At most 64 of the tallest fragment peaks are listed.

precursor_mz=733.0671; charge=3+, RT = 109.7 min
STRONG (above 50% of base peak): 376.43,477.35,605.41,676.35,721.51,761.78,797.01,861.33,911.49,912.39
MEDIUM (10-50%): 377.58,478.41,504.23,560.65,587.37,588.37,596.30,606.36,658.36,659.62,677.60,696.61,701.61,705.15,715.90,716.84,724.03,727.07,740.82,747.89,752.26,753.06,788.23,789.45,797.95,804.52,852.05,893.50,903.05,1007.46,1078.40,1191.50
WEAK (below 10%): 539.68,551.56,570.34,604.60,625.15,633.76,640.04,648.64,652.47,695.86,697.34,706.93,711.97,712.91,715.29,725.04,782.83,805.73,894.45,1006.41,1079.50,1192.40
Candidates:
1. LTVHEGQELALGC[+57.0215]LAQTK[+229.1629] - 0.99
Modified residues: carbamidomethylation on C13 and a TMT 6/10/11-plex tag on K18; Error: +0.9 ppm; Bonds covered: 10 of 17; Taxon: Mus musculus; Observed mass: 2196.179 Da; Order not shown by the fragments: L1-E8
Identified fragments: 376.43: y(1) +K[+229.1629] | 477.35: y(2) +T | 605.41: y(3) +Q | 676.35: y(4) +A | 1006.41: y(7) +GC[+57.0215]L | 652.47: y(10)^2 +LAL | 1007.46: b(9) | 1078.40: b(10) +A | 539.68: b(10)^2 | 1191.50: b(11) +L | 625.15: b(12)^2 +G | 705.15: b(13)^2 +C[+57.0215] | 761.78: b(14)^2 +L | 797.01: b(15)^2 +A | 861.33: b(16)^2 +Q | 911.49: b(17)^2 +T | 658.36: y(4)-18 | 852.05: b(16)-18^2 | 504.23: b(9)^2 or y(7)^2 | 596.30: b(11)^2 or y(9)^2 | 377.58: y(1) 13C | 478.41: y(2) 13C | 606.36: y(3) 13C | 1079.50: b(10) 13C | 1192.40: b(11) 13C

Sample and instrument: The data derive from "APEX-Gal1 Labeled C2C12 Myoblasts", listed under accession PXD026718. Organism(s): Mus musculus. Conditions of this sample: strain: C2C12; material: myoblast cells; treatment: APEX-galectin-1 proximity labeling; extract: streptavidin enrichment of biotinylated proteins. Proteolysis was carried out with trypsin. MS/MS on Orbitrap Fusion, fragmentation by CID. Fragments were measured at unit resolution, so match them within 0.5 m/z.